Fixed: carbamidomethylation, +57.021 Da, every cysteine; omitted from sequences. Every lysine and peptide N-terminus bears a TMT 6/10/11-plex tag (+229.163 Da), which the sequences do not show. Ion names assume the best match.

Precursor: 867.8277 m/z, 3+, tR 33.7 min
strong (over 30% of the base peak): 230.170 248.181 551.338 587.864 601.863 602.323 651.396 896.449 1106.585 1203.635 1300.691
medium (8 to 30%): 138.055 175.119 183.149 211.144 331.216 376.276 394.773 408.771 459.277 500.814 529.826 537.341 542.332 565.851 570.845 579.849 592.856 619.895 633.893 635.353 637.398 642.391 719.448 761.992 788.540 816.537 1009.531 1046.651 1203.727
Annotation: 175.119 is y1 +R, 635.353 is y5, 896.449 is y8 +SSS, 1009.531 is y9 +L, 1106.585 is y10 +P, 1203.635 is y11 +P, 602.323 is y11(2+), 1300.691 is y12 +P, 331.216 is b1 +T, 459.277 is b2 +Q, 816.537 is b3 +K, 408.771 is b3(2+), 500.814 is b5(2+) +PS, 551.338 is b6(2+) +T, 601.863 is b7(2+) +T, 651.396 is b8(2+) +V, 542.332 is b6-H2O(2+), 592.856 is b7-H2O(2+), 642.391 is b8-H2O(2+), 788.540 is a3, 183.149 is internal PL-CO, 211.144 is internal PL, 230.170 is tag ion
ID: TQKPSTTVPPPLSSSPLYSR
ID confidence: 99%
Modifications: only the fixed ones; Chemical formula: C111[13C]8H195N27[15N]2O35; Bond coverage: 13 of 19; Protein: GATOR1 complex protein DEPDC5 (Depdc5, A0A8I5YBC5); Species: Rattus norvegicus; Measured neutral mass: 2600.461 Da; Residues whose order the peaks leave open: P4-S5, P16-S19

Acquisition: Derived from Rattus norvegicus. Proteolytic enzyme: trypsin. The spectra come from Orbitrap Fusion, and fragmentation was by HCD.